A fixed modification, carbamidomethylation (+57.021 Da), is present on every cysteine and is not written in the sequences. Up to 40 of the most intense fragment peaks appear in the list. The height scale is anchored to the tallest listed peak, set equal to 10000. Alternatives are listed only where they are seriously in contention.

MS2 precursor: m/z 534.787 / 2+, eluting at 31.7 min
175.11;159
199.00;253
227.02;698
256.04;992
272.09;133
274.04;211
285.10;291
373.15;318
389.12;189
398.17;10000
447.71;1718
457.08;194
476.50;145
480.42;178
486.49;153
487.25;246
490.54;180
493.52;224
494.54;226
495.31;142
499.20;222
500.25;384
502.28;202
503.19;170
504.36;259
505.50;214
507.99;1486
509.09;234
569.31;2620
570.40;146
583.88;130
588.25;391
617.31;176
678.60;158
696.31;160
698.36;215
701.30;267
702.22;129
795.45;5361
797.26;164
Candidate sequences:
1. SSVPEPVTPR, probability 0.99
Modifications: none | Elemental formula: C46H77N13O16 | Calculated mass: 1067.5611 Da | Share of listed intensity explained: 75% | Measured neutral mass: 1067.559 Da
What each peak is:
b3-H2O: 256.04
b3: 274.04
y5++: 285.10
y3: 373.15
y7++: 398.17
y8++: 447.71
b5: 500.25
y5: 569.31
y5 13C: 570.40
b7: 696.31
y6: 698.36
y7: 795.45

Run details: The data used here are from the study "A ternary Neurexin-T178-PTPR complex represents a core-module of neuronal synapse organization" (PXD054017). Organisms in this study: Mus musculus and Rattus norvegicus. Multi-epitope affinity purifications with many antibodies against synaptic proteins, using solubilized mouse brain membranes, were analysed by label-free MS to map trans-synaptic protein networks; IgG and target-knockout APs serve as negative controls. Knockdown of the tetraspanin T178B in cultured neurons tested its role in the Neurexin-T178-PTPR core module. The enzyme used for digestion was trypsin. Fragmentation by CID. Fragment masses are of low resolution, good to about 0.5 m/z.